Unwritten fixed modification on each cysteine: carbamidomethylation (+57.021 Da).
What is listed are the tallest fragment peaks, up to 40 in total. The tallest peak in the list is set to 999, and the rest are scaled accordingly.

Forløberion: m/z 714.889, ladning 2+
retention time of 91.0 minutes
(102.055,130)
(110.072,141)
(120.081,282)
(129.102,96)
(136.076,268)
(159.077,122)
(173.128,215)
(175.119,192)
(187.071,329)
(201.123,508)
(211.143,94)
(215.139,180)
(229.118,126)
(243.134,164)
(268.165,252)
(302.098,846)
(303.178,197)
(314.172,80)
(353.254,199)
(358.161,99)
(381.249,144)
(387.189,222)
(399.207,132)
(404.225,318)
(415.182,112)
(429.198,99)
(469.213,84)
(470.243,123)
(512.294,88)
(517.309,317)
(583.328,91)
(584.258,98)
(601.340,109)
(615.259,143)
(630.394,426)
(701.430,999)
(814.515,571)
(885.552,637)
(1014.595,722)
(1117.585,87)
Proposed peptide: GEDIEAIALITGAR
Assignment confidence: confident, 99%
Mods: none
Chemical formula: C61H105N17O22
Calculated monoisotopic mass: 1427.7620 Da
Explained intensity: 75%
Cleavages seen: 11 of 13
From protein: T-complex protein 1 subunit epsilon (GL50803_0011992, E2RTV1)
Protein positions: 333-346
Species: Giardia intestinalis
Precursor neutral mass: 1427.763 Da
Residues whose order the peaks leave open: G1-E2, G12-A13
Annotation:
102.055,imm. E
159.077,a(2)
175.119,y(1)
187.071,b(2)
201.123,int. DI-CO
215.139,int. IT
229.118,int. DI
243.134,int. IE
302.098,b(3)
303.178,y(3)
314.172,int. IEA
358.161,int. EDI
387.189,a(4)
404.225,y(4)
415.182,b(4)
429.198,int. DIEA
517.309,y(5)
615.259,b(6)
630.394,y(6)
701.430,y(7)
814.515,y(8)
885.552,y(9)
1014.595,y(10)

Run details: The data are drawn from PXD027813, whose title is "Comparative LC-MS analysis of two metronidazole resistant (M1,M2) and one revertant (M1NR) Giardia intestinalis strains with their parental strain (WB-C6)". The sample was obtained from Giardia lamblia ATCC 50803. Recorded for this sample: material: trophozoite cells; medium: TYI-S-33; strain: WB-C6; genotype: parental, metronidazole sensitive. Digest: trypsin. Run on Q Exactive Plus, fragmented with HCD.